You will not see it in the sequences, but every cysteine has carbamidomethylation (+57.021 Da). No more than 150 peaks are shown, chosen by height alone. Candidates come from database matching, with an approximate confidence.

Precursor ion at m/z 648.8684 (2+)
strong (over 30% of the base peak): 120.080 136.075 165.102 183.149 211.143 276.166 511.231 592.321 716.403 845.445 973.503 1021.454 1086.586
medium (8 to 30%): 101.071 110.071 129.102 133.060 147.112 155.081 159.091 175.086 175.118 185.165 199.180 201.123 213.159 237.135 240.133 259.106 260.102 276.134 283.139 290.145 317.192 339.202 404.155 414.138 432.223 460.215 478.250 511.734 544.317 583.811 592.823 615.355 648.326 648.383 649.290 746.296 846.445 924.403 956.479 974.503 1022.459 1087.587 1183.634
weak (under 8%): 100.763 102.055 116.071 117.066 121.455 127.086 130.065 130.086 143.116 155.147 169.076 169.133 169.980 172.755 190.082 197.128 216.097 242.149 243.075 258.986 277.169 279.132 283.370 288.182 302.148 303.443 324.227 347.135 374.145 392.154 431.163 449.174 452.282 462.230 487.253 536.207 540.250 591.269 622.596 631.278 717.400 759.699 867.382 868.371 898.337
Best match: IPLQETAQVAAR
ID confidence: 0.99
Chemical formula: C56H97N17O18
Theoretical neutral mass: 1295.7197 Da
Explained intensity: 41%
Bonds covered: 9 of 11
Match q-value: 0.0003
Protein: ESX-3 secretion system protein EccE3 (eccE3, P9WJE5)
Protein positions: 154-165
Species: Mycobacterium tuberculosis
Stretches of unproven order: Q8-V9
Assigned peaks:
- immonium Q, 101.07
- immonium E, 102.06
- y1, 175.12
- a2, 183.15
- b2, 211.14
- internal-VAA, 242.15
- y3, 317.19
- b3, 324.23
- internal-PLQ, 339.20
- b4, 452.28
- y9-H2O++, 478.25
- y9++, 487.25
- y5, 544.32
- y11-NH3++, 583.81
- y11++, 592.32
- y11++ isotope, 592.82
- y6, 615.36
- y7, 716.40
- y7 isotope, 717.40
- y8, 845.45
- y8 isotope, 846.45
- y9-NH3, 956.48
- y9, 973.50
- y9 isotope, 974.50
- y10, 1086.59
- y10 isotope, 1087.59
- y11, 1183.63

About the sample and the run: The study's record names Homo sapiens and Mycobacterium tuberculosis H37Rv. Sample details: material: exhaled breath condensate; extract: total protein, trypsin digest. Proteolytic enzyme: trypsin. Instrument: Q Exactive HF-X.